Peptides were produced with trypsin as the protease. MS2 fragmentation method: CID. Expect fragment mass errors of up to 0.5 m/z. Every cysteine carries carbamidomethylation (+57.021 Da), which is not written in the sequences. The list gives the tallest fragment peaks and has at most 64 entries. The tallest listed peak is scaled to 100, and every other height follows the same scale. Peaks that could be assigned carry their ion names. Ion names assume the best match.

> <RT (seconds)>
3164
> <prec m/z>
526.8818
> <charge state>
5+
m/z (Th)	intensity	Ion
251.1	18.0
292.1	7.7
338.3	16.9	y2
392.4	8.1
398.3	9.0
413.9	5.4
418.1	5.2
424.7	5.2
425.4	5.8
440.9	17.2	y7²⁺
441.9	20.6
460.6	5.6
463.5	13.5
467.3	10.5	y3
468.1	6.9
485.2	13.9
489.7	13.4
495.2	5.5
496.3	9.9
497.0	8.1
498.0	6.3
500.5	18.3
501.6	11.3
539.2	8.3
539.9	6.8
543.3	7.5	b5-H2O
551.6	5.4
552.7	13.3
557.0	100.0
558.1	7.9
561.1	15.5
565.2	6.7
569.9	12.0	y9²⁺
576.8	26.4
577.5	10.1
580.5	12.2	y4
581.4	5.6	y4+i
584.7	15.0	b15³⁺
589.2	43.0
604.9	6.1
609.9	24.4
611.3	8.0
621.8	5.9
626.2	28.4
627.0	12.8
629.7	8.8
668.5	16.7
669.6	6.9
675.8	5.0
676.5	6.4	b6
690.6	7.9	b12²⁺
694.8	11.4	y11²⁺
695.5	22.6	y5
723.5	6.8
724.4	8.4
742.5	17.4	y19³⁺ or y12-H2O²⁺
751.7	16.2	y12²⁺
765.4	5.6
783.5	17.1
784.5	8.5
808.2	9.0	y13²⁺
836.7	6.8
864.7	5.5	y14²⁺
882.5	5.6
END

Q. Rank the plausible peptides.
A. DYKPGDKVLLLHLEEGKDLEYR
Confidence: 99%

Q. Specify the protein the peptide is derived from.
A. Unconventional myosin-Va (Myo5a, Q99104, Mus musculus), residues 30 to 51; number of other genes with the same peptide: 1.

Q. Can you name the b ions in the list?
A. b6, b12 and b15.